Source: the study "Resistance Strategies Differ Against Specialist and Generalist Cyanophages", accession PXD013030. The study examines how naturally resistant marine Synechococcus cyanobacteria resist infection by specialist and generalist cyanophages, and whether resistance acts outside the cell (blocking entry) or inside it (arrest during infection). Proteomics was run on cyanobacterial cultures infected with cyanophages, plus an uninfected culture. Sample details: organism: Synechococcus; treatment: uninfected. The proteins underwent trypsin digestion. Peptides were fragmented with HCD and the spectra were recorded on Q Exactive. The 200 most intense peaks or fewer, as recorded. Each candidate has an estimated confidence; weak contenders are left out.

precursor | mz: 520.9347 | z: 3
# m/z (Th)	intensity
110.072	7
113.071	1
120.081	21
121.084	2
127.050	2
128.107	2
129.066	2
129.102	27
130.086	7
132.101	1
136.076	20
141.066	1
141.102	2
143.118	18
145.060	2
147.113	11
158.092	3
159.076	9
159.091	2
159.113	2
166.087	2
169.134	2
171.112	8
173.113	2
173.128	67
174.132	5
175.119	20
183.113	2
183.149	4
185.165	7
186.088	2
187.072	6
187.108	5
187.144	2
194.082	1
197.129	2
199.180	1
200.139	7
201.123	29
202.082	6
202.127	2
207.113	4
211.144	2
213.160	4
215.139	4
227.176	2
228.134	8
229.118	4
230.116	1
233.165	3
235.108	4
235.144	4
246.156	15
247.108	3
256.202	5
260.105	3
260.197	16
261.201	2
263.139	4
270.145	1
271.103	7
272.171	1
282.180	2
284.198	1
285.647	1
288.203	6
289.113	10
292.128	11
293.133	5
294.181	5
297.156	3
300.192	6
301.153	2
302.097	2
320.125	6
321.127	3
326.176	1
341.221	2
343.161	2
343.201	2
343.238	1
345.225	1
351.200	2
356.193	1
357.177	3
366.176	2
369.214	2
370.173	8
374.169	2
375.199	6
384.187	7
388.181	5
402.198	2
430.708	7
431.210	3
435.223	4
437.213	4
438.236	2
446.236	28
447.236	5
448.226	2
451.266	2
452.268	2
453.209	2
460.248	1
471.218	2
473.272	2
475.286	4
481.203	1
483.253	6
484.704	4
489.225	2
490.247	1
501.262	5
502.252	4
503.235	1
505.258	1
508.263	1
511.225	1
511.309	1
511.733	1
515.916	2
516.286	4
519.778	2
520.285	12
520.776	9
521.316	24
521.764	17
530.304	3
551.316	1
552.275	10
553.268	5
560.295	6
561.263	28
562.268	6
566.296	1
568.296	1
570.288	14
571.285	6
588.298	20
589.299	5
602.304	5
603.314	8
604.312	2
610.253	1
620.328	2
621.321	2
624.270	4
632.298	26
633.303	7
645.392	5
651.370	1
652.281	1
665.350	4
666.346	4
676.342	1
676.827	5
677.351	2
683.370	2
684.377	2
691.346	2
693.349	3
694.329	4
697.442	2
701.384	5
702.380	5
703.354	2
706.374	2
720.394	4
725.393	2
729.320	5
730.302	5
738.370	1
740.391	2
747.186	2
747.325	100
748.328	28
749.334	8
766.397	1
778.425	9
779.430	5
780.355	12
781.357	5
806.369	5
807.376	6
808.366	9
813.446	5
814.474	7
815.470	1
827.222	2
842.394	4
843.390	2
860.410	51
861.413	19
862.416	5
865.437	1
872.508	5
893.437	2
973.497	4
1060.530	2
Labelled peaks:
175.12 → y(1) +R
246.16 → y(2) +A
375.20 → y(3) +E
446.24 → y(4) +A
561.26 → y(5) +D
632.30 → y(6) +A
747.33 → y(7) +N(deam)
374.17 → y(7)++
860.41 → y(8) +I
430.71 → y(8)++
973.50 → y(9) +I
1060.53 → y(10) +S
201.12 → b(2) +SI
300.19 → b(3) +V
501.26 → b(5) +SN
588.30 → b(6) +S
701.38 → b(7) +I
814.47 → b(8) +I
158.09 → y(1)-NH3
729.32 → y(7)-H2O
730.30 → y(7)-NH3
842.39 → y(8)-H2O
183.11 → b(2)-H2O
282.18 → b(3)-H2O
369.21 → b(4)-H2O
483.25 → b(5)-H2O
570.29 → b(6)-H2O
683.37 → b(7)-H2O
173.13 → a(2)
473.27 → a(5)
159.08 → int. N(deam)A-CO
159.11 → int. VS-CO
185.17 → int. IV-CO
187.07 → int. N(deam)A
187.11 → int. VS
199.18 → int. II-CO
202.08 → int. SN
213.16 → int. IV
227.18 → int. II
229.12 → int. IN(deam)
271.10 → int. SNS-H2O
289.11 → int. SNS
301.15 → int. VSN
302.10 → int. N(deam)AD
388.18 → int. VSNS
402.20 → int. SNSI
174.13 → a(2) isotope
202.13 → b(2) isotope
431.21 → y(8)++ isotope
447.24 → y(4) isotope
562.27 → y(5) isotope
589.30 → b(6) isotope
633.30 → y(6) isotope
748.33 → y(7) isotope
749.33 → y(7) 2nd isotope
815.47 → b(8) isotope
861.41 → y(8) isotope
862.42 → y(8) 2nd isotope
Candidates:
- SIVSNSIIN(deam)ADAEAR (prob. 99%)
Mods: deamidation on N9
Monoisotopic mass: 1559.7791 Da
Explained intensity: 52%
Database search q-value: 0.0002
Neutral mass: 1559.782 Da
Residues whose order the peaks leave open: S1-I2, S4-N5